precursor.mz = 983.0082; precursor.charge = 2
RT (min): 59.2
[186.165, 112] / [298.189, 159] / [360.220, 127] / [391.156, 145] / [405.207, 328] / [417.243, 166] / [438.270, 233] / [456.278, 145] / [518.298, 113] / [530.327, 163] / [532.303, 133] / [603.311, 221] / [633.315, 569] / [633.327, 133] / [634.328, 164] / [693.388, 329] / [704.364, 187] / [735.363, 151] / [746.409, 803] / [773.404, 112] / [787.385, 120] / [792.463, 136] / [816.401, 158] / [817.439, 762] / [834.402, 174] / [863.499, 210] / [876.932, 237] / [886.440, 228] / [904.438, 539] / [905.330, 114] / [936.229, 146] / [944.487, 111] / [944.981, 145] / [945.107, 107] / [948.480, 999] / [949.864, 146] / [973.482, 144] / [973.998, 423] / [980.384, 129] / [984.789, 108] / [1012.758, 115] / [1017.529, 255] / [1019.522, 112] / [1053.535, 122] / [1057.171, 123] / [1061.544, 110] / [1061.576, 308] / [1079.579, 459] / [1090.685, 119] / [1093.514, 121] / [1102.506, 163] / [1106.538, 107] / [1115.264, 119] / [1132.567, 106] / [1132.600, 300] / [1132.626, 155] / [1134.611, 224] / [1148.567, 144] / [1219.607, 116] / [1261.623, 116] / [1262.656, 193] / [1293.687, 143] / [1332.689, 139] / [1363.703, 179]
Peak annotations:
| m/z | ion |
|---|---|
| 417.243 | y3 |
| 530.327 | y4 |
| 693.388 | y5 |
| 792.463 | y6 |
| 863.499 | y7 |
| 1079.579 | y9 |
| 456.278 | b5 |
| 787.385 | b10 |
| 886.440 | b11 |
| 973.482 | b12 |
| 1102.506 | b13 |
| 1061.576 | y9-H2O |
| 1332.689 | y13-NH3 |
| 438.270 | b5-H2O |
| 973.998 | p-H2O^2 |
Peptide call: GLATLCGGGGVSEAVYLERL, probability 0.90
PTMs: none
Elemental formula: C85H141N23O28S
Calculated mass: 1964.0037 Da
Precursor error: -0.9 ppm
Bond coverage: 9 of 19
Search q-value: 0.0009

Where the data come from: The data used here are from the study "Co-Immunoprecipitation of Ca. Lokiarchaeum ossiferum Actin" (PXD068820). The sample derives from Candidatus Lokiarchaeum ossiferum. The sample: material: formaldehyde-crosslinked cell lysate; treatment: anti-Lokiactin antibody pull-down; extract: immunoprecipitation, on-bead digest. Cleaved with trypsin. Note that the instrument was timsTOF HT.